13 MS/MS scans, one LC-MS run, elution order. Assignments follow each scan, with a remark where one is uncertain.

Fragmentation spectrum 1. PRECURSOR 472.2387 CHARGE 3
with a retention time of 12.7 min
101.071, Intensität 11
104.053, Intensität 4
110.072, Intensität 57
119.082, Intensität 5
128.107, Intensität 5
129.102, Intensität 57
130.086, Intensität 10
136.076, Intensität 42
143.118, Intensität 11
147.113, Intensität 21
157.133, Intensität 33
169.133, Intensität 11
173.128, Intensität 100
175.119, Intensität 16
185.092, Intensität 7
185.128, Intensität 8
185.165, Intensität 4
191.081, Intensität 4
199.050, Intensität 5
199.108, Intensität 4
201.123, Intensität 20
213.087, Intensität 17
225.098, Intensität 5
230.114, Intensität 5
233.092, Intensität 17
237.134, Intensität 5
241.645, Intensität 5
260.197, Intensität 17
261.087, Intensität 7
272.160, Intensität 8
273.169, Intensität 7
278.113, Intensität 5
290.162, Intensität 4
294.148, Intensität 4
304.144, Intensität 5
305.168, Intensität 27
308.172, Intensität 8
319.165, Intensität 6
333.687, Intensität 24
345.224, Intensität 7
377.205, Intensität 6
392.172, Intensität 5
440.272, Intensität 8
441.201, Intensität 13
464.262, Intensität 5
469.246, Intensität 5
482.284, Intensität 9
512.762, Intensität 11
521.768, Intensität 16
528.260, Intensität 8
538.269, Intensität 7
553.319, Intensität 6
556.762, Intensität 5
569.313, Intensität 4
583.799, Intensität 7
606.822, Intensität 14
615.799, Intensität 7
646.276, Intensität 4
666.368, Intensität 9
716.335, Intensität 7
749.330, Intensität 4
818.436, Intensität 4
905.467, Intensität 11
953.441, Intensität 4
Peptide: ALTQM[Oxidation]EDKHAVR
Reliability: 0.45
Runners-up: another sequence or form, probability 0.55
Labelled peaks: 101.07 imm(Q), 104.05 imm(M), 110.07 imm(H), 157.13 a2, 175.12 y1, 185.13 b2, 241.65 y4^2+, 345.22 y3, 482.28 y4, 556.76 y9-NH3^2+, 583.80 y10-CH4SO^2+, 615.80 y10^2+

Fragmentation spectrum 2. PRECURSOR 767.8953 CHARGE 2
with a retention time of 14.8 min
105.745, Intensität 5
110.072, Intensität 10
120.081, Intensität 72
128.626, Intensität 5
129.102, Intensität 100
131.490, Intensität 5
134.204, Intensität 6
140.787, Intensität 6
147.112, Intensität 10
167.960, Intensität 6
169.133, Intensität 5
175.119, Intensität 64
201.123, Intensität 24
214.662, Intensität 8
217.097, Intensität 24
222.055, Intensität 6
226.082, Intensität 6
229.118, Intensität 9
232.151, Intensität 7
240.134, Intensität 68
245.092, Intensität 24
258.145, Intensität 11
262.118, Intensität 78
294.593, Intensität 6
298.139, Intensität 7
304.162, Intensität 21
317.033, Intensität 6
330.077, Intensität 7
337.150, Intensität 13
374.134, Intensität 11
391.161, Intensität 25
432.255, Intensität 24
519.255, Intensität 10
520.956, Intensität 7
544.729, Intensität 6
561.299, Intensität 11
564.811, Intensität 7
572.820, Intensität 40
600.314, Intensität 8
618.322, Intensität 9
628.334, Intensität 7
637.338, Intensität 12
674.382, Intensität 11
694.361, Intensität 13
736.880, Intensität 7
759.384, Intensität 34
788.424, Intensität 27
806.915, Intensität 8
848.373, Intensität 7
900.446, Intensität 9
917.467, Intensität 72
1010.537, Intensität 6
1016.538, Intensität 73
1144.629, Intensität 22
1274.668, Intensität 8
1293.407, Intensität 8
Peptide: FNEKVENIEKER
Reliability: 0.99
Runners-up: none close
Mods: none
Mass error: -1.7 ppm
Taxon: Aliivibrio salmonicida
Labelled peaks: 120.08 imm(F), 175.12 y1, 201.12 VE-CO internal, 229.12 VE internal, 240.13 EK-H2O internal, 245.09 b2-NH3, 258.15 EK internal, 262.12 b2, 304.16 y2, 374.13 b3-NH3, 391.16 b3, 432.26 y3, 519.26 b4, 561.30 y4, 572.82 y9^2+, 600.31 b5-H2O, 618.32 b5, 628.33 y10-H2O^2+, 637.34 y10^2+, 674.38 y5, 694.36 y11^2+, 759.38 parent-NH3^2+, 788.42 y6, 900.45 y7-NH3, 917.47 y7, 1016.54 y8, 1144.63 y9

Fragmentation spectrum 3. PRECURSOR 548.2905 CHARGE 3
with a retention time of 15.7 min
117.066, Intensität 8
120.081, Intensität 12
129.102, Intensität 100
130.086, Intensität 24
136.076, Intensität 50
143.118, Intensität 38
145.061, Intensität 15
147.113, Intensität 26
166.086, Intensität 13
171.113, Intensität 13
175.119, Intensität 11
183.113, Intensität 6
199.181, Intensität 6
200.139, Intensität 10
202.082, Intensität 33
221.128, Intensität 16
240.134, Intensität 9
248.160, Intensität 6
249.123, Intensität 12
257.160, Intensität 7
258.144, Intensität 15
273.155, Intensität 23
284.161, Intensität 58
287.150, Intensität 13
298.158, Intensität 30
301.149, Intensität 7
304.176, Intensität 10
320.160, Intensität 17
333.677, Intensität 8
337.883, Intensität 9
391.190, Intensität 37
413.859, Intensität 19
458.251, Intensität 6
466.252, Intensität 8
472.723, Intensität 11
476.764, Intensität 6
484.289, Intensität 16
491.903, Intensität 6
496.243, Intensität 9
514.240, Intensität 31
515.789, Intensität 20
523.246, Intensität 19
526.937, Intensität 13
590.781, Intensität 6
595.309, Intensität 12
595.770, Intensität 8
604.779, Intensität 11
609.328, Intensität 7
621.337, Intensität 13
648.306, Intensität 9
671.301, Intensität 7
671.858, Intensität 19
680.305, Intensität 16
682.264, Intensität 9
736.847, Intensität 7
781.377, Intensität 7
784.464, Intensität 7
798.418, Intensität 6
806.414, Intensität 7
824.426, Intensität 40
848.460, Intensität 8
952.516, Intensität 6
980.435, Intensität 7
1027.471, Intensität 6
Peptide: SGGVTFAAKPQDHSLK
Reliability: 0.99
Runners-up: none close
Mods: none
Mass error: +1.3 ppm
Taxon: Aliivibrio salmonicida
Labelled peaks: 117.07 a2, 120.08 imm(F), 129.10 y1-H2O, 130.09 y1-NH3, 145.06 b2, 147.11 y1, 202.08 b3, 240.13 GVT-H2O internal, 258.14 GVT internal, 273.16 a4, 301.15 b4, 320.16 TFA internal, 476.76 y8^2+, 484.29 y4, 621.34 y11^2+, 671.86 y12^2+, 806.41 y7-H2O, 824.43 y7, 952.52 y8

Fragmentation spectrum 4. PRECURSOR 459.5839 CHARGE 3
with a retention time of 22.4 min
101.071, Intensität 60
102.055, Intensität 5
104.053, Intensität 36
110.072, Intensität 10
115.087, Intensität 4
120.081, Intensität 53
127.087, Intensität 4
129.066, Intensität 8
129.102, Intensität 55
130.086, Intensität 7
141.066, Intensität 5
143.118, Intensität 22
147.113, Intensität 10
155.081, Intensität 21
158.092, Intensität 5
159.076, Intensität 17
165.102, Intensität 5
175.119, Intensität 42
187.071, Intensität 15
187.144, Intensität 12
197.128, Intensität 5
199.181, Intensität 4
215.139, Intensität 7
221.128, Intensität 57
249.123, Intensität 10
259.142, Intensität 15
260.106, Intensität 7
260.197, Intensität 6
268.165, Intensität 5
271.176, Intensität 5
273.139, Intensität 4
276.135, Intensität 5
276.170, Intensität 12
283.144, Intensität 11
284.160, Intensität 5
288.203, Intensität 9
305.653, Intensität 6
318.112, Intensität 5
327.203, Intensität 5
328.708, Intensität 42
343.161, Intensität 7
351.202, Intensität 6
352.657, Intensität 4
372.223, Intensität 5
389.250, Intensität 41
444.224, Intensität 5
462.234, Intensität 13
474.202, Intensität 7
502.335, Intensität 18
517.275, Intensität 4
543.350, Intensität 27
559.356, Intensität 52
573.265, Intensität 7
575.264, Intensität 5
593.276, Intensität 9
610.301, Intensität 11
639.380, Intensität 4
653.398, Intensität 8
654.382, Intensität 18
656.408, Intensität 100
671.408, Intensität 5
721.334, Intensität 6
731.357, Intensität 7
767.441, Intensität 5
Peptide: FKGEMQPGITLR
Reliability: 0.99
Runners-up: none close
Mods: none
Mass error: +1.2 ppm
Taxon: Aliivibrio salmonicida
Labelled peaks: 101.07 imm(Q), 102.06 imm(E), 104.05 imm(M), 120.08 imm(F), 127.09 PG-CO internal, 155.08 PG internal, 158.09 y1-NH3, 159.08 GE-CO internal, 175.12 y1, 187.07 GE internal, 187.14 IT-CO internal, 197.13 IT-H2O internal, 215.14 IT internal, 259.14 b2-NH3, 260.11 MQ internal, 268.17 PGI internal, 271.18 y2-NH3, 276.17 b2, 288.20 y2, 318.11 GEM internal, 328.71 y6^2+, 352.66 b6-NH3^2+, 372.22 y3-NH3, 389.25 y3, 444.22 b4-H2O, 462.23 b4, 502.34 y4, 559.36 y5, 575.26 b5-H2O, 593.28 b5, 639.38 y6-NH3, 656.41 y6, 721.33 b6, 767.44 y7-NH3

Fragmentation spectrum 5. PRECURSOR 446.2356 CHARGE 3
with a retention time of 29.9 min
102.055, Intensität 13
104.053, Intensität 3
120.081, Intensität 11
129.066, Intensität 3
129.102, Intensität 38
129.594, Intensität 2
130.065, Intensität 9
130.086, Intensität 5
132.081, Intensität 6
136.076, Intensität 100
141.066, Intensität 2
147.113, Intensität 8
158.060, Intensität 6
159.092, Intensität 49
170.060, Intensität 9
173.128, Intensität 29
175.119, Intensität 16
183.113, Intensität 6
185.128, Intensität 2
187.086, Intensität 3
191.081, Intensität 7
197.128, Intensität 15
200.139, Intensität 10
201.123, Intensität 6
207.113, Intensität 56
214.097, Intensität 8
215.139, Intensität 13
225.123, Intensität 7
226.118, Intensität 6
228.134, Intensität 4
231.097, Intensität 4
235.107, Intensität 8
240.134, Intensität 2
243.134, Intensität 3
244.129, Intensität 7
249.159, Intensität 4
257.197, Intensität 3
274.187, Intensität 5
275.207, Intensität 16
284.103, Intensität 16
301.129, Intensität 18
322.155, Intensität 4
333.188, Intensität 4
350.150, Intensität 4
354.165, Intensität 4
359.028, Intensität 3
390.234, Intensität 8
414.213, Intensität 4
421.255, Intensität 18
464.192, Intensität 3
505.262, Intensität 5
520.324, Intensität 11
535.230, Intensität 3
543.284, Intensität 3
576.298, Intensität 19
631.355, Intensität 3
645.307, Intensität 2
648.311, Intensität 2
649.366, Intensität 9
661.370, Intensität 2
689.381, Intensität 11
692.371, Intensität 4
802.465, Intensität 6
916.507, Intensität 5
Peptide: AYWNLLADDKK
Reliability: 0.99
Runners-up: none close
Mods: none
Mass error: +2.0 ppm
Taxon: Aliivibrio salmonicida
Labelled peaks: 129.10 y1-H2O, 129.59 y2-NH3^2+, 130.09 y1-NH3, 136.08 imm(Y), 147.11 y1, 159.09 imm(W), 185.13 LA internal, 200.14 NL-CO internal, 207.11 a2, 228.13 NL internal, 235.11 b2, 244.13 y4-H2O^2+, 257.20 y2-H2O, 275.21 y2, 301.13 WN internal, 322.16 YW-CO internal, 350.15 YW internal, 390.23 y3, 414.21 WNL internal, 464.19 YWN internal, 505.26 y4, 535.23 b4, 543.28 y9-NH3^2+, 576.30 y5, 648.31 b5, 689.38 y6, 802.47 y7, 916.51 y8

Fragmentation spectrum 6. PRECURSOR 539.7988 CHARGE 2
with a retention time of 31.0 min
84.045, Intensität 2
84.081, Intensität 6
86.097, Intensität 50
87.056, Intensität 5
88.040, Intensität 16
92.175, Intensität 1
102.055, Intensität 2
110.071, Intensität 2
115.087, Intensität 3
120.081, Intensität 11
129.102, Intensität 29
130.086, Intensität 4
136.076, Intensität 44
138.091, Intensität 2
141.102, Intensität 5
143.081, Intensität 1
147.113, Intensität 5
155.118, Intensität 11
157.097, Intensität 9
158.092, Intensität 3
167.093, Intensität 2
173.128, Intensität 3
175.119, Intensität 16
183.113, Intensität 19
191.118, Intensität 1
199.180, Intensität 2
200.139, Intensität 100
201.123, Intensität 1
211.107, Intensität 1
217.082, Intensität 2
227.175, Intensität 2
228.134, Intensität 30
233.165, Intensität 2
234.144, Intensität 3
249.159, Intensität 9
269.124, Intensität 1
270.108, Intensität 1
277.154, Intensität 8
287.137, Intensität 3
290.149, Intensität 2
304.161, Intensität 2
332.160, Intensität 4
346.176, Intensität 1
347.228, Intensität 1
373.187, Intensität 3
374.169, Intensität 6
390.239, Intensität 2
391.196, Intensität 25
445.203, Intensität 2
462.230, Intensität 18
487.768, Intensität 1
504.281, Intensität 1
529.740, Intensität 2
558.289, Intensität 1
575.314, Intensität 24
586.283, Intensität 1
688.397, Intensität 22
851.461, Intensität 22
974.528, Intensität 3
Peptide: NLYLLASER
Reliability: 0.99
Runners-up: none close
Mods: none
Mass error: +1.1 ppm
Taxon: Aliivibrio salmonicida
Labelled peaks: 84.05 imm(E-H2O), 86.10 imm(L/I), 87.06 a1, 102.06 imm(E), 136.08 imm(Y), 158.09 y1-NH3, 175.12 y1, 199.18 LL-CO internal, 200.14 a2, 211.11 b2-NH3, 217.08 SE internal, 227.18 LL internal, 228.13 b2, 249.16 LY-CO internal, 277.15 LY internal, 287.14 y2-NH3, 304.16 y2, 373.19 b3-H2O, 374.17 b3-NH3, 390.24 LYL internal, 391.20 b3, 445.20 y4-NH3, 462.23 y4, 504.28 b4, 558.29 y5-NH3, 575.31 y5, 688.40 b6, 851.46 y7

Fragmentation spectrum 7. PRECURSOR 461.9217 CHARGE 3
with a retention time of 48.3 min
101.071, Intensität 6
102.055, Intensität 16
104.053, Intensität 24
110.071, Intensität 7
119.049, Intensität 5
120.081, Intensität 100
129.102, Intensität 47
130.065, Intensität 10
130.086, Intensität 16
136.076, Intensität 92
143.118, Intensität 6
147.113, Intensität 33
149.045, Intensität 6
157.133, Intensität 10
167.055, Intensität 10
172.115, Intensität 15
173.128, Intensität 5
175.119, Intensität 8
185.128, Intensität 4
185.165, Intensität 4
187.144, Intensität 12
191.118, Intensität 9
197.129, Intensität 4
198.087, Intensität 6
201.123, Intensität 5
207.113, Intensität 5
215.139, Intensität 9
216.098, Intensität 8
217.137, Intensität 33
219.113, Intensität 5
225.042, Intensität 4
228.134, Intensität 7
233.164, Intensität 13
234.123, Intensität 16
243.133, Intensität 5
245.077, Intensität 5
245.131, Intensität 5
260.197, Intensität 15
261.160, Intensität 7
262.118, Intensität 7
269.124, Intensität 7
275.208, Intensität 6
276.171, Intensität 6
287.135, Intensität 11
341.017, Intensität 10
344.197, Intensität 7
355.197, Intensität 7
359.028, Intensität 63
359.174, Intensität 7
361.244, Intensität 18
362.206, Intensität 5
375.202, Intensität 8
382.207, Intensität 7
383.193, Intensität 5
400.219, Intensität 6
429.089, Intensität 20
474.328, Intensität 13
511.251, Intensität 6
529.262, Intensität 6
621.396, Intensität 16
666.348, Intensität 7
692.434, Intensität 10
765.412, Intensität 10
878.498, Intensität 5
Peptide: QSAIEYAFLTLK
Reliability: 0.99
Runners-up: none close
Mods: none
Mass error: -0.9 ppm
Taxon: Aliivibrio salmonicida
Labelled peaks: 101.07 a1, 102.06 imm(E), 120.08 imm(F), 129.10 y1-H2O, 130.09 y1-NH3, 136.08 imm(Y), 147.11 y1, 157.13 AI-CO internal, 185.13 AI internal, 187.14 LT-CO internal, 191.12 AF-CO internal, 197.13 LT-H2O internal, 198.09 b2-H2O, 215.14 LT internal, 216.10 b2, 219.11 AF internal, 233.16 FL-CO internal, 243.13 IE internal, 260.20 y2, 261.16 FL internal, 269.12 b3-H2O, 287.14 b3, 344.20 FLT-H2O internal, 361.24 y3, 362.21 FLT internal, 382.21 b4-H2O, 383.19 b4-NH3, 400.22 b4, 474.33 y4, 511.25 b5-H2O, 529.26 b5, 621.40 y5, 692.43 y6

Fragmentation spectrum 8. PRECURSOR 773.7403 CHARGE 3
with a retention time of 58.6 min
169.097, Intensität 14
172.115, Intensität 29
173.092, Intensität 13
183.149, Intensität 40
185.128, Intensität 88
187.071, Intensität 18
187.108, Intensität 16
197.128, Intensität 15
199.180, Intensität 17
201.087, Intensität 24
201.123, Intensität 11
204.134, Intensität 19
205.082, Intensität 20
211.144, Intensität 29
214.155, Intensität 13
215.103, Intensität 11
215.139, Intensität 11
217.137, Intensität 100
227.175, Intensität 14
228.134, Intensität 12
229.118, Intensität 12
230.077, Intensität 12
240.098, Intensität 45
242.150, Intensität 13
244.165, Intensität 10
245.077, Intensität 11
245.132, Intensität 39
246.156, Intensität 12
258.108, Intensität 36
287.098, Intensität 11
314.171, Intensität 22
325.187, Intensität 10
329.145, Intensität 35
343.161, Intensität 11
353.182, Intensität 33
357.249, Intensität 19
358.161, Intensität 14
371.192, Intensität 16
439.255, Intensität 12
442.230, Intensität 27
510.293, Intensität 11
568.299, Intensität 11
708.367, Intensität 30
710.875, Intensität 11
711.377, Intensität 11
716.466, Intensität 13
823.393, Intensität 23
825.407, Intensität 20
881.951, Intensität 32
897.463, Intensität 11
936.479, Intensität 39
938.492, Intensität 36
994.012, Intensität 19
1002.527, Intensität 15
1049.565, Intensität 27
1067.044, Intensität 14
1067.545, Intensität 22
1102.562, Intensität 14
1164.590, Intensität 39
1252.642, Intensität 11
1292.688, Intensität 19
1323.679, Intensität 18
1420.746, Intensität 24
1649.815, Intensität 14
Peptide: MIAPILDEIADEYEGKLTIGK
Reliability: 0.90
Runners-up: none close
Mods: none
Mass error: -3.8 ppm
Taxon: Aliivibrio salmonicida
Labelled peaks: 187.11 y2-NH3, 201.12 y4-NH3^2+, 204.13 y2, 217.14 a2, 245.13 b2, 358.16 LDE internal, 439.26 PILD internal, 568.30 PILDE internal, 716.47 y7, 897.46 y16^2+, 994.01 y18-NH3^2+, 1002.53 y18^2+, 1049.57 b10-H2O, 1164.59 b11-H2O, 1252.64 y11, 1323.68 y12
Likely co-fragmented peptide: LAEQLLNDGAKDILDRLYADA, 3+, precursor 773.07. Ions: 185.13 b2, 205.08 y2, 314.17 b3, 442.23 b4, 708.37 y6, 823.39 y7, 936.48 y8, 1292.69 y11, 1420.75 y13, 1649.82 y15

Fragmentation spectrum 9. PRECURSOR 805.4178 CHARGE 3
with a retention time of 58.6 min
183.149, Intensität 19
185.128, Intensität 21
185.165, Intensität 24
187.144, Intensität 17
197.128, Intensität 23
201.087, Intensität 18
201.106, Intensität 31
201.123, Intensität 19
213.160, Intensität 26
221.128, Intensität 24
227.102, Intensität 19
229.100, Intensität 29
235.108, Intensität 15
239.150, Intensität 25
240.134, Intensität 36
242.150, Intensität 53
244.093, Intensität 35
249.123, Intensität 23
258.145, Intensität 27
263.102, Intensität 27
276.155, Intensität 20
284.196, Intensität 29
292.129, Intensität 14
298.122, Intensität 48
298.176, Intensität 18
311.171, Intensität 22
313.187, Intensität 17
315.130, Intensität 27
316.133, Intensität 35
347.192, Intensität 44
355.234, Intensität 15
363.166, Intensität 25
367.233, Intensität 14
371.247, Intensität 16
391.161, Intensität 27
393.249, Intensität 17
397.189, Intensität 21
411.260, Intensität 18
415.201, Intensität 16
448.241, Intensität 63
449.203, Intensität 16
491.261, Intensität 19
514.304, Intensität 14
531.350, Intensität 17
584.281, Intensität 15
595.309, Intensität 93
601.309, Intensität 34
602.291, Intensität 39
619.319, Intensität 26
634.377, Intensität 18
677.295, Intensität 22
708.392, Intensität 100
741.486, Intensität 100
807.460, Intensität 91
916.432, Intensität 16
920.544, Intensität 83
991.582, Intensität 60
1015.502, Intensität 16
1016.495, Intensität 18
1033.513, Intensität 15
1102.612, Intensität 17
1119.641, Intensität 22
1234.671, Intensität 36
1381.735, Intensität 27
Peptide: QKQYAPMSVFDQALVIFTAEK
Reliability: 0.99
Runners-up: none close
Mods: none
Mass error: -1.5 ppm
Taxon: Aliivibrio salmonicida
Labelled peaks: 185.13 AL internal, 185.17 LV-CO internal, 201.09 AE internal, 201.11 PM-CO internal, 213.16 LV internal, 221.13 FT-CO internal, 229.10 PM internal, 235.11 YA internal, 239.15 b2-H2O, 240.13 b2-NH3, 244.09 DQ internal, 249.12 FT internal, 258.15 y2-H2O, 263.10 FD internal, 276.16 y2, 284.20 ALV internal, 292.13 QY internal, 298.12 PMS-H2O internal, 313.19 QAL internal, 315.13 DQA internal, 316.13 PMS internal, 347.19 y3, 363.17 QYA internal, 391.16 FDQ internal, 415.20 b7-H2O^2+, 448.24 y4, 449.20 SVFD internal, 491.26 KQYA internal, 595.31 y5, 601.31 b5-H2O, 602.29 b5-NH3, 619.32 b5, 677.30 PMSVFD internal, 708.39 y6, 807.46 y7, 916.43 b8-H2O, 920.54 y8, 991.58 y9, 1016.50 b9-NH3, 1033.51 b9, 1102.61 y10-NH3, 1119.64 y10, 1234.67 y11, 1381.74 y12

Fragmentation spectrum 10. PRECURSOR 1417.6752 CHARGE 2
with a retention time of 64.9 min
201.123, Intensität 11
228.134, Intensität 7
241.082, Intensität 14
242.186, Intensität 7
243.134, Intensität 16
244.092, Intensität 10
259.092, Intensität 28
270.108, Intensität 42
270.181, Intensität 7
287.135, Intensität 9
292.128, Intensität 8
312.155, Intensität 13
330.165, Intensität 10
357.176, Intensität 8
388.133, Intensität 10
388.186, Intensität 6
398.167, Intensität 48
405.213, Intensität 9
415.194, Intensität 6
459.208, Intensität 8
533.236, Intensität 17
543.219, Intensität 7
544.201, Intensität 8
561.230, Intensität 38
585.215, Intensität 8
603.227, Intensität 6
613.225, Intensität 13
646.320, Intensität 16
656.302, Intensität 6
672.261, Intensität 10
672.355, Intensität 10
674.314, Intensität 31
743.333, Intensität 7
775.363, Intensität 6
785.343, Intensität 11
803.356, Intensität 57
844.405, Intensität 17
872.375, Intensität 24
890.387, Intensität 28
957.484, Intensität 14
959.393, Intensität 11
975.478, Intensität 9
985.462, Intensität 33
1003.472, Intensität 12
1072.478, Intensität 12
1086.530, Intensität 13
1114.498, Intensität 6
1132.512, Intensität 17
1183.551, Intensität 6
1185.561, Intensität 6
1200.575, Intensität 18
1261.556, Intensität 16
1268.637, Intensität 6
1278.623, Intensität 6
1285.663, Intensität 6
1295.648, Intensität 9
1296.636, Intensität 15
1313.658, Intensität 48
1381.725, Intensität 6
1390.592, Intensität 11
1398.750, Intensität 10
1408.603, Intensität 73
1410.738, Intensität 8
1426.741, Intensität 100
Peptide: IKLSDDGDLENLIPGDQYLESIEEE
Reliability: 0.90
Runners-up: none close
Mods: none
Mass error: -1.2 ppm
Taxon: Aliivibrio salmonicida
Labelled peaks: 242.19 b2, 259.09 y2-H2O, 270.11 PGD internal, 312.16 LES-H2O internal, 330.17 LES internal, 357.18 LEN internal, 388.13 y3-H2O, 398.17 PGDQ internal, 405.21 QYL internal, 459.21 ESIE internal, 561.23 PGDQY internal, 672.36 b6, 674.31 PGDQYL internal, 844.41 b8, 957.48 b9, 1086.53 b10, 1183.55 b11-NH3, 1200.58 b11, 1285.66 a12, 1295.65 b12-H2O, 1296.64 b12-NH3, 1313.66 b12, 1390.59 y12-H2O, 1398.75 a13, 1408.60 y12, 1426.74 b13

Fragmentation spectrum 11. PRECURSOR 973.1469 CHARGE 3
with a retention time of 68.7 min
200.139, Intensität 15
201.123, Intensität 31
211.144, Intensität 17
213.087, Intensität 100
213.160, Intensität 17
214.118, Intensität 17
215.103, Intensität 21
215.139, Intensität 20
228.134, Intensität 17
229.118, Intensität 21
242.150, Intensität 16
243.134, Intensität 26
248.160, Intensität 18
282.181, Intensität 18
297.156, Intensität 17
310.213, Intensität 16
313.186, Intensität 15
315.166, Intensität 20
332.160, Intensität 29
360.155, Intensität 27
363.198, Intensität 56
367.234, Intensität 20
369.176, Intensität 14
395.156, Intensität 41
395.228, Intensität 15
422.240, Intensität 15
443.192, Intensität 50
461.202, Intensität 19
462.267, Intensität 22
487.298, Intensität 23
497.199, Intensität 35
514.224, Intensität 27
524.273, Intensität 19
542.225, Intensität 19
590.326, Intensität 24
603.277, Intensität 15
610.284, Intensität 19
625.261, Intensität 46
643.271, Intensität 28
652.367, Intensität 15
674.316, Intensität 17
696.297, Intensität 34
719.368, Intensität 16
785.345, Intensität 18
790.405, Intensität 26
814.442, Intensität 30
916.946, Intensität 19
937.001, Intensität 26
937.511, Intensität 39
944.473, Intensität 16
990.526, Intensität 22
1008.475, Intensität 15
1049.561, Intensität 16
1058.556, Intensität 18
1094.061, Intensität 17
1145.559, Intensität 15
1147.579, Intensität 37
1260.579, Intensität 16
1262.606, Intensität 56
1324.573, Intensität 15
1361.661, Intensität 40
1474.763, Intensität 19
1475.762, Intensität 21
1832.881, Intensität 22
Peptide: QGNNVIVALDDVLELDNSAM[Oxidation]AEQVSTR
Reliability: 0.90
Runners-up: none close
Mods: oxidation on M20
Mass error: +1.8 ppm
Taxon: Aliivibrio salmonicida
Labelled peaks: 363.20 y3, 462.27 y4, 590.33 y5, 719.37 y6, 790.41 y7, 944.47 y9-CH4SO, 1008.48 y9, 1145.56 y11-CH4SO, 1260.58 y12-CH4SO, 1324.57 y12
Likely co-fragmented peptide: QAPDFTAAAVLGNGEIVDSFNFKEFTK, 3+, precursor 972.82. Ions: 248.16 y2, 297.16 b3, 395.23 y3, 524.27 y4, 652.37 y5, 1147.58 y9, 1262.61 y10, 1474.76 y12

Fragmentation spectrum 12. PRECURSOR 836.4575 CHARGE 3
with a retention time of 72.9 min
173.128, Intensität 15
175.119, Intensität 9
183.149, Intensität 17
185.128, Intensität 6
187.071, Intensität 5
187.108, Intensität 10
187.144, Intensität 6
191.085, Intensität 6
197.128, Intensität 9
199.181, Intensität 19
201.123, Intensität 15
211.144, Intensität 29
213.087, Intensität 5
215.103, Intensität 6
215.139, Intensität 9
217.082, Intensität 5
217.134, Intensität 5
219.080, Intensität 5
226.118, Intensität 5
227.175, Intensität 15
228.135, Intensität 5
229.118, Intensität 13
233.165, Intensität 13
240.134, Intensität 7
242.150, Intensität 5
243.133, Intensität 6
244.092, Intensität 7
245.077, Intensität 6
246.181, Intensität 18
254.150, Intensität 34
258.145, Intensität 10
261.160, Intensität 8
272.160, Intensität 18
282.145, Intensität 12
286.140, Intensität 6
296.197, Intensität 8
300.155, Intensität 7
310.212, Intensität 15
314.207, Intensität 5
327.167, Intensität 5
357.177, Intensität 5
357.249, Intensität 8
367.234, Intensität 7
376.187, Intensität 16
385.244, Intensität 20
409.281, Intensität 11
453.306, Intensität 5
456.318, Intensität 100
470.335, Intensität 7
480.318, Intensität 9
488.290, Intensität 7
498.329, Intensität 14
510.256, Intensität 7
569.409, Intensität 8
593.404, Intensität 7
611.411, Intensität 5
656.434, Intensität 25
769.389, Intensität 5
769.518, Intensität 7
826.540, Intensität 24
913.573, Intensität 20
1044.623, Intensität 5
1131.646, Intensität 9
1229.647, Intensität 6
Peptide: ASLLLLGM[Oxidation]GLDEFSMSGISIPLVK
Reliability: 0.98
Runners-up: none close
Mods: oxidation on M8
Mass error: +3.2 ppm
Taxon: Aliivibrio salmonicida
Labelled peaks: 173.13 SL-CO internal, 183.15 IP-CO internal, 191.09 SM-CO internal, 199.18 LL-CO internal, 201.12 SL internal, 211.14 IP internal, 217.08 DE-CO internal, 219.08 SM internal, 227.18 LL internal, 229.12 LD internal, 240.13 SGI-H2O internal, 245.08 DE internal, 246.18 y2, 254.15 b3-H2O, 258.15 SGI internal, 272.16 b3, 286.14 GLD internal, 296.20 SLL-H2O internal, 310.21 PLV internal, 314.21 SLL internal, 357.25 a4, 367.23 b4-H2O, 385.24 b4, 456.32 y4, 470.34 a5, 480.32 b5-H2O, 498.33 b5, 593.40 b6-H2O, 611.41 b6, 656.43 y6, 769.52 y7, 826.54 y8, 913.57 y9, 1131.65 y11, 1229.65 b12

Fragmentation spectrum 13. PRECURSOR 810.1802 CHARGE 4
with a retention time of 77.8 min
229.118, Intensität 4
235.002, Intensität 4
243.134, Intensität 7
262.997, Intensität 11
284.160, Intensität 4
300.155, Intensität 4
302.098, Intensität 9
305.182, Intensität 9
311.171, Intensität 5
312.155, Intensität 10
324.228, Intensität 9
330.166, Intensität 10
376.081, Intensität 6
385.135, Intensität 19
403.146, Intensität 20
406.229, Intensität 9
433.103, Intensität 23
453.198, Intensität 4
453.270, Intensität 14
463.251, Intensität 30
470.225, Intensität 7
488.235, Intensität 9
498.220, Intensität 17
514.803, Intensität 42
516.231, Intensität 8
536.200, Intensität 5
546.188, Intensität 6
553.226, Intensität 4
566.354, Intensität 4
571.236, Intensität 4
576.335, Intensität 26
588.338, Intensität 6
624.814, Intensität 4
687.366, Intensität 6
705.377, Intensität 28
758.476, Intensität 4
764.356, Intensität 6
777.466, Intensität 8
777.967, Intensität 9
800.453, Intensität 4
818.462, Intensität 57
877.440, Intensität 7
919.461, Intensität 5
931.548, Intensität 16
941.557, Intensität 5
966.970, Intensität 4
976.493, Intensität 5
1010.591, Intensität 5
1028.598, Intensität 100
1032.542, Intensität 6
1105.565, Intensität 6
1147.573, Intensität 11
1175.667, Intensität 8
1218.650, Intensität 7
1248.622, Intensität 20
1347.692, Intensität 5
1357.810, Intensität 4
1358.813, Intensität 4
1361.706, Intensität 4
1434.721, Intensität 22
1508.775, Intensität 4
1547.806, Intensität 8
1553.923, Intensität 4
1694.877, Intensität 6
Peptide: GEDTISVTGNVLRDYLTDLFPILELGTSAK
Reliability: 0.90
Runners-up: none close
Mods: none
Mass error: +3.1 ppm
Taxon: Aliivibrio salmonicida
Labelled peaks: 229.12 DL internal, 243.13 LE internal, 300.16 ELG internal, 302.10 b3, 305.18 y3, 312.16 DTI-H2O internal, 324.23 PIL internal, 330.17 DTI internal, 385.14 b4-H2O, 403.15 b4, 406.23 y4, 453.27 PILE internal, 463.25 y5, 488.24 a5, 498.22 b5-H2O, 514.80 y10^2+, 516.23 b5, 566.35 PILEL internal, 576.34 y6, 588.34 y11^2+, 687.37 y7-H2O, 705.38 y7, 800.45 y8-H2O, 818.46 y8, 931.55 y9, 966.97 b18-NH3^2+, 1010.59 y10-H2O, 1028.60 y10, 1175.67 y11

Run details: Organism of origin: Aliivibrio salmonicida LFI1238. Sample details: strain: LFI1238; medium: minimal medium with 1% beta-chitin as sole carbon source; time: mid-exponential phase. The proteins were cleaved with trypsin. Tandem mass spectra were obtained on Q Exactive by means of HCD fragmentation.